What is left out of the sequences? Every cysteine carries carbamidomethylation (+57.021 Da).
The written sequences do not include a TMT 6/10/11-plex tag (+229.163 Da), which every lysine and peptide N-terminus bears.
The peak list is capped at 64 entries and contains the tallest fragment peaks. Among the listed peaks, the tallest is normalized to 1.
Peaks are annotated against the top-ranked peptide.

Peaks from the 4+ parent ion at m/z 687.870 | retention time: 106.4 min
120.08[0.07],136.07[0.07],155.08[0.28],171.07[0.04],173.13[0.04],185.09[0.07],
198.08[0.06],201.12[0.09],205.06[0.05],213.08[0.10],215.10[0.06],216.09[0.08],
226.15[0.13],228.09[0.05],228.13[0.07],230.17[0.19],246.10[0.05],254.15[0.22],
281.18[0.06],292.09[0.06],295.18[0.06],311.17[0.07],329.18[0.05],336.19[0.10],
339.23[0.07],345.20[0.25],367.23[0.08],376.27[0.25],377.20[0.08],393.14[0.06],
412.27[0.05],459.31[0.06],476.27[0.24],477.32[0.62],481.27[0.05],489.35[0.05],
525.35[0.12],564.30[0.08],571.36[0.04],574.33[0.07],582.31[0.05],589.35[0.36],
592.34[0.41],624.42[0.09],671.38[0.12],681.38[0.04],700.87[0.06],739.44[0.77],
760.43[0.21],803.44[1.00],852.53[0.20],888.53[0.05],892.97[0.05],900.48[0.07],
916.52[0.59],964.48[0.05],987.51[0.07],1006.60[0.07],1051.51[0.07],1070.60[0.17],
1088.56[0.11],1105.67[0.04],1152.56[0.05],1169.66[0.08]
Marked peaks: 376.27 y1 +K | 477.32 y2 +T | 592.34 y3 +D | 345.20 y4++ +P | 760.43 y5 +A | 964.48 y7 +GM(+15.99) | 1051.51 y8 +S | 1152.56 y9 +T | 377.20 b1 +M(+15.99) | 476.27 b2 +V | 589.35 b3 +L | 803.44 b5 +VD | 916.52 b6 +L | 1070.60 b8 +PG | 1169.66 b9 +V | 459.31 y2-H2O | 574.33 y3-H2O | 671.38 y4-H2O | 336.19 y4-H2O++ | 900.48 y7-CH4SO | 987.51 y8-CH4SO | 1088.56 y9-CH4SO | 412.27 b2-CH4SO | 525.35 b3-CH4SO | 624.42 b4-CH4SO | 739.44 b5-CH4SO | 852.53 b6-CH4SO | 1006.60 b8-CH4SO | 1105.67 b9-CH4SO | 888.53 a6 | 155.08 int. PG | 173.13 int. TV-CO | 185.09 int. PD-CO | 198.08 int. NT-H2O | 201.12 int. TV | 205.06 int. GM(+15.99) | 213.08 int. PD | 215.10 int. VD | 216.09 int. NT | 228.09 int. TSG-H2O | 228.13 int. IN | 246.10 int. TSG | 254.15 int. PGV | 292.09 int. SGM(+15.99) | 311.17 int. INT-H2O | 329.18 int. INT | 367.23 int. LPGV | 393.14 int. TSGM(+15.99) | 481.27 int. PGVIN | 582.31 int. PGVINT | 230.17 intact tag
Match: M(+15.99)VLVDLPGVINTVTSGM(+15.99)APDTK
Posterior probability: 99%
Also possible: -
Molecular formula: C114[13C]8H208N26[15N]2O38S2
Calculated mass: 2747.4855 Da
Explained intensity: 91%
Measured neutral mass: 2747.451 Da

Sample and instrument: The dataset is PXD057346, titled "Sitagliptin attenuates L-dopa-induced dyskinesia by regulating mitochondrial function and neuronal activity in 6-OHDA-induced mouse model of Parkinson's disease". This one is from Mus musculus. Conditions of this sample: run type: fraction series; material: striatum; mixed conditions: vehicle + L-dopa and sitagliptin + L-dopa; fraction: fraction 09. Enzyme used for proteolysis: trypsin. The fragmentation method was HCD, and the measurements were made on Orbitrap Exploris 240.